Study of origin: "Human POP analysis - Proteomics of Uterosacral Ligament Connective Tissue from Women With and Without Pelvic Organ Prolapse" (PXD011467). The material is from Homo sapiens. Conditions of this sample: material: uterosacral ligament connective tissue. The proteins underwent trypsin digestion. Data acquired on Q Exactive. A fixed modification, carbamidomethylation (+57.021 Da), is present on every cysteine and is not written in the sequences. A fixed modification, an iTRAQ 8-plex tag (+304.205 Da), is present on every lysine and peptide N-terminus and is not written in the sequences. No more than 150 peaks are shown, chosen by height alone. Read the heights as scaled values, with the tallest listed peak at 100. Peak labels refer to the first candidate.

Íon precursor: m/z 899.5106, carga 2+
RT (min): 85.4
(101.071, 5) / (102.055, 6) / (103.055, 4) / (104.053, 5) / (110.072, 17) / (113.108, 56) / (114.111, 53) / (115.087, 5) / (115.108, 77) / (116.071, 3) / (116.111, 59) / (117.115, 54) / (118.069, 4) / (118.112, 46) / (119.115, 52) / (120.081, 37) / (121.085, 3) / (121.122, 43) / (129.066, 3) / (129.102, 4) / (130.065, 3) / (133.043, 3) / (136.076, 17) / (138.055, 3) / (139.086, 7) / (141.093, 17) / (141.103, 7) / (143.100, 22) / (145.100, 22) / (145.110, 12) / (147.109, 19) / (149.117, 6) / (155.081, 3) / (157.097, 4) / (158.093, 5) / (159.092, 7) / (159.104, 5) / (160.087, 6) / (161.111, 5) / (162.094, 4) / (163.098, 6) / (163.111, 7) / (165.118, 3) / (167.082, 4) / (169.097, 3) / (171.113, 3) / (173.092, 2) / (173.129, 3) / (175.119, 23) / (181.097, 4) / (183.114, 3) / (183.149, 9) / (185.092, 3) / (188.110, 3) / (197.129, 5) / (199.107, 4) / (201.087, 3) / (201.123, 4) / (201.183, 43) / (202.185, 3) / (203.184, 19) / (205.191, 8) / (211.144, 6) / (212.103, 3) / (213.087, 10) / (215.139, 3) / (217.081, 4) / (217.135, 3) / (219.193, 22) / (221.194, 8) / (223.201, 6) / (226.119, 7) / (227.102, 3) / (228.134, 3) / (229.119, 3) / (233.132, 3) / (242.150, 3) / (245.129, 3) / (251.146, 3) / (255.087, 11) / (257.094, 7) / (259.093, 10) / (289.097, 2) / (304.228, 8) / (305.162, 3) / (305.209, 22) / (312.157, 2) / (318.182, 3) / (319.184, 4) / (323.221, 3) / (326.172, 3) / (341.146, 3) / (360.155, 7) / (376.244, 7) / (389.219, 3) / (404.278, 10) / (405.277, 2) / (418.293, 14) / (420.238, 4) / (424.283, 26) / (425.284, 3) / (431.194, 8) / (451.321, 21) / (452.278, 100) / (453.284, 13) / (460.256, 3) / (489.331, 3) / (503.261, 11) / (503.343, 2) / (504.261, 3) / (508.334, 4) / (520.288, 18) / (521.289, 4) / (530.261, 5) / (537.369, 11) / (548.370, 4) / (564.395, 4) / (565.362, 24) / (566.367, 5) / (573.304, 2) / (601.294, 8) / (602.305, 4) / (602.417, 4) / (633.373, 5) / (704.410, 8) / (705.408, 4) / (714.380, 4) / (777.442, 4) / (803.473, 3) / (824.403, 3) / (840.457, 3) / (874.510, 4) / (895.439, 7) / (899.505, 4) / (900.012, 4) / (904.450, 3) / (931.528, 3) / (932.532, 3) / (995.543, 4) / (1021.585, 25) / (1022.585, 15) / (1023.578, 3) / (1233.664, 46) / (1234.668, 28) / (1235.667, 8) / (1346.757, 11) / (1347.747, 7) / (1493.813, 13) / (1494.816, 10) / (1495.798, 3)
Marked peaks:
175.119 → y1 +R
520.288 → y4 +PTF
633.373 → y5 +I
704.410 → y6 +A
803.473 → y7 +V
874.510 → y8 +A
1021.585 → y9 +F
1233.664 → y11 +PD
1346.757 → y12 +I
452.278 → b1 +F
565.362 → b2 +I
777.442 → b4 +PD
995.543 → b6 +FA
158.093 → y1-NH3
305.162 → y2-NH3
503.261 → y4-NH3
424.283 → a1
537.369 → a2
242.150 → int(AVA)
318.182 → int(FAV)
326.172 → int(IPD)
360.155 → int(PDF)
389.219 → int(FAVA)
431.194 → int(PDFA)
530.261 → int(PDFAV)
601.294 → int(PDFAVA)
113.108 → reporter
114.111 → reporter
115.108 → reporter
116.111 → reporter
117.115 → reporter
118.112 → reporter
119.115 → reporter
121.122 → reporter
425.284 → a1 13C
453.284 → b1 13C
504.261 → y4-NH3 13C
521.289 → y4 13C
566.367 → b2 13C
705.408 → y6 13C
1022.585 → y9 13C
1234.668 → y11 13C
1235.667 → y11 13C2
Best match: FIPDFAVAIPTFR
How sure: near certain, 99%
Formula: C81[13C]7H132N19[15N]O20
Calculated monoisotopic mass: 1797.0132 Da
Explained intensity: 55%
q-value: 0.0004
Source protein: Collagen alpha-3(VI) chain (COL6A3, P12111)
Residues: 1180-1192
Organism: Homo sapiens
Cleavage: one end was not made by the enzyme